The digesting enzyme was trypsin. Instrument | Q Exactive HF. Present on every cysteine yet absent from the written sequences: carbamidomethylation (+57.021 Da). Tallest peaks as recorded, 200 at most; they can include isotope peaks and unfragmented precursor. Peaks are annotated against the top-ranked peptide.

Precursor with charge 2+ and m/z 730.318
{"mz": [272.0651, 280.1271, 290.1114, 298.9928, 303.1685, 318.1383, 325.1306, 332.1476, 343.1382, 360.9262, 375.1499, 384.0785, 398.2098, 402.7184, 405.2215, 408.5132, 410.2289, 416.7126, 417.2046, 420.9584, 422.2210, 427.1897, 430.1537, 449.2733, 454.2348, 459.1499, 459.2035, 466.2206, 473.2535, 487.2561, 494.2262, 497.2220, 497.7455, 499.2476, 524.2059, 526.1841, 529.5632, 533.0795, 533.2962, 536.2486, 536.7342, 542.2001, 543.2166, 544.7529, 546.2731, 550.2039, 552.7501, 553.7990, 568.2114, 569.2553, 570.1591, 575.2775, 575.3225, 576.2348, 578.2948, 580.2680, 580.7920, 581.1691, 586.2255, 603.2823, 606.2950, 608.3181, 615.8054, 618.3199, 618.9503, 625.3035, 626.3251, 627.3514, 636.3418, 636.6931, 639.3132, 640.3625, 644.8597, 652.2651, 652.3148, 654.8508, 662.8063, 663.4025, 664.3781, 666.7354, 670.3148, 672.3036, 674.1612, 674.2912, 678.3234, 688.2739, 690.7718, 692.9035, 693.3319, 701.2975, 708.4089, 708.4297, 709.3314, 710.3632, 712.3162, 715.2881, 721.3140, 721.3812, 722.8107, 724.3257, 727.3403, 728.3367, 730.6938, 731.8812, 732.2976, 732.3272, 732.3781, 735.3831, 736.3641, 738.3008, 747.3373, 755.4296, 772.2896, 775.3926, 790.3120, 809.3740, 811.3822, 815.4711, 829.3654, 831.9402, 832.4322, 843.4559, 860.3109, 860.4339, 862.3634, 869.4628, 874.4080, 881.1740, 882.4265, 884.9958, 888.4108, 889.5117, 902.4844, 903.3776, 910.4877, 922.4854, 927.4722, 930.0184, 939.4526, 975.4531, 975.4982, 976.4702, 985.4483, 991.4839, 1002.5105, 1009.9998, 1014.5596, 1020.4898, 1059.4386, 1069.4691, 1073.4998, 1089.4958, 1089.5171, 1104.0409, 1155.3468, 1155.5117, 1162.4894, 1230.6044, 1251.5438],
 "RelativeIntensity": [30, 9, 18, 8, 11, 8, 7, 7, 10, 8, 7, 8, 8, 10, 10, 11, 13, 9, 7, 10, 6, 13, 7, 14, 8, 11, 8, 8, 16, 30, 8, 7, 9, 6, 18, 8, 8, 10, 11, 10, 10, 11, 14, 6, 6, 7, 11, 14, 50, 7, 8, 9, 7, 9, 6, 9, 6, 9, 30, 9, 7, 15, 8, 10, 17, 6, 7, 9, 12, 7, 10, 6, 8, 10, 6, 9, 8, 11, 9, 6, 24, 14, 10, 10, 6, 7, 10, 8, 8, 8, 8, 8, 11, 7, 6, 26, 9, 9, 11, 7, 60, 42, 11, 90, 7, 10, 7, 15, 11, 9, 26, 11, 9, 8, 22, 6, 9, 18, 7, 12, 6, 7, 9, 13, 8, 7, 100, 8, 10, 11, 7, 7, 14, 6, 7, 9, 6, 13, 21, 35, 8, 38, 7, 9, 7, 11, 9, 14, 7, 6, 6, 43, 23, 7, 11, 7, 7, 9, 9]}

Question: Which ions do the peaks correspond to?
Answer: 272.0651 b2 | 290.1114 y2-NH3 | 343.1382 a3 | 536.2486 y9-H2O^2 | 536.7342 y9-NH3^2 | 568.2114 b5-H2O | 586.2255 b5 | 652.3148 y5-H2O | 670.3148 y5 | 709.3314 y6-H2O | 715.2881 b6-H2O | 721.3140 parent-H2O^2 | 727.3403 y6 | 790.3120 b7 | 860.3109 b8-NH3 | 874.4080 y7 | 975.4531 y8 | 1089.4958 y9

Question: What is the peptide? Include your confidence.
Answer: {"(pyro)-QCVNTFGSYICK": "99%"}

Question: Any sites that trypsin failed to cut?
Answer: None were missed.

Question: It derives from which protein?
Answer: Nephronectin (Npnt, Q91V88), residues 185 to 196.

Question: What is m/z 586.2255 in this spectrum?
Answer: It is b5 at m/z 586.2255: the first 5 residues (QCVNT), charge 1+.

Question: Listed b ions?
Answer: b2, b5 and b7.